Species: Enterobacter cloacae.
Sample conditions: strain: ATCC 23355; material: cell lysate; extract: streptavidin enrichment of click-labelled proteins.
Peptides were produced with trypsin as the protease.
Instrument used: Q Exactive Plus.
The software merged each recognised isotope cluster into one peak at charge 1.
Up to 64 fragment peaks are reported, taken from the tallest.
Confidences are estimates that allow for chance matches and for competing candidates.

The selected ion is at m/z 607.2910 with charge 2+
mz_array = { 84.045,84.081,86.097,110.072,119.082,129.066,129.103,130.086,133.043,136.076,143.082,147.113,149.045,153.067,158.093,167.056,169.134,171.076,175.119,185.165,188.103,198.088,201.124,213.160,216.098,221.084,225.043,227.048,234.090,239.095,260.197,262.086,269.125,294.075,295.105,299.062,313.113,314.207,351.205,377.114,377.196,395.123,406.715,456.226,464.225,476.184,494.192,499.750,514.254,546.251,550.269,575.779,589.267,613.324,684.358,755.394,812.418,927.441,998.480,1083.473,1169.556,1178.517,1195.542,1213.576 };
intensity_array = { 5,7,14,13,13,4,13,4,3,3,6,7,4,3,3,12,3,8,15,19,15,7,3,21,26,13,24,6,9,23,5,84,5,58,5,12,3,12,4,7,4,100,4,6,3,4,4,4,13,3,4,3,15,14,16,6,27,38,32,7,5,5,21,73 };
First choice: NTADGAAVHAMR [99%]
Modified residues: none; Elemental formula: C48H80N18O17S; Calculated monoisotopic mass: 1212.5670 Da; Error: +0.4 ppm; Intensity explained: 35%; Backbone bonds with an ion: 10 of 11; Observed mass: 1212.567 Da
Interpreted peaks:
- H immonium, 110.07
- y1-NH3, 158.09
- y1, 175.12
- a2, 188.10
- b2-H2O, 198.09
- b2, 216.10
- b3-H2O, 269.13
- y3, 377.20
- y8^2+, 406.72
- y9^2+, 464.23
- y10^2+, 499.75
- y4, 514.25
- y11^2+, 550.27
- y5, 613.32
- y6, 684.36
- y7, 755.39
- y8, 812.42
- y9, 927.44
- y10, 998.48
- precursor, 1213.58